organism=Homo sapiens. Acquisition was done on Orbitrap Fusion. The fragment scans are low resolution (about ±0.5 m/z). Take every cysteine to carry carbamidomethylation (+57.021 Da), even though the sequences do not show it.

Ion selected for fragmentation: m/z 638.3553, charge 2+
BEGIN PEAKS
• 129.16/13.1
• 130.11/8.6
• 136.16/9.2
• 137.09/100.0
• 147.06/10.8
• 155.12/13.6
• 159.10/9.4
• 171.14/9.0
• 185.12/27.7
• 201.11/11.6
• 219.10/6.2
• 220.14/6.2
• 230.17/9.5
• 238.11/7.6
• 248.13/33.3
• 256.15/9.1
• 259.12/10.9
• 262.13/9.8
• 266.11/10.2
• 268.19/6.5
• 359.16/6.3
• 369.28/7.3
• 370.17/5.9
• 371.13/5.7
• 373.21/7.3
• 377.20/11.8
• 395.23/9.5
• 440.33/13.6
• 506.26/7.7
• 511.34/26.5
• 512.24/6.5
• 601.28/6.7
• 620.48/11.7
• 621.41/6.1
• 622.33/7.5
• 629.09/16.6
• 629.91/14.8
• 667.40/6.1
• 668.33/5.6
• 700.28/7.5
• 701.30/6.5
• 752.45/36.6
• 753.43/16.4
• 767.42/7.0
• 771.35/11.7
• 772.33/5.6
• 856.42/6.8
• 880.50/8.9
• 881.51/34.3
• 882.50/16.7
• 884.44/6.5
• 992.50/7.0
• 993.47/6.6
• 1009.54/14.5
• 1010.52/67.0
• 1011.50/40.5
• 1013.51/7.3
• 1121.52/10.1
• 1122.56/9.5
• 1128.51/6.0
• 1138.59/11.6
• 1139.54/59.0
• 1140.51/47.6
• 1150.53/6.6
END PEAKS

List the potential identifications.
K(+8.01)EEELQAALAR(+10.01) (confidence 0.99)

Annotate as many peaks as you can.
y9 at 1010.52, y10 at 1139.54, y10 isotope at 1140.51, y9 isotope at 1011.50, y7 at 752.45, y8 at 881.51, b2-18 at 248.13, y1 at 185.12, y5 at 511.34, y8 isotope at 882.50, y7 isotope at 753.43, y4 at 440.33, b3-18 at 377.20, b2 at 266.11, y10-18 at 1121.52, b3 at 395.23, y2 at 256.15, b4-18 at 506.26, y6-17 at 622.33, y3 at 369.28, y5 isotope at 512.24

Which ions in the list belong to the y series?
y1, y2, y3, y4, y5, y7, y8, y9 and y10.

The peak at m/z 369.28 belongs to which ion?
m/z 369.28 = y3; the last 3 residues (LAR), charge 1+.

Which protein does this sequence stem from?
Myosin-11 (MYH11, P35749), residues 1088 to 1098; it is shared, with other genes numbering 2.

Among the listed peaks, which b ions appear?
b2 and b3.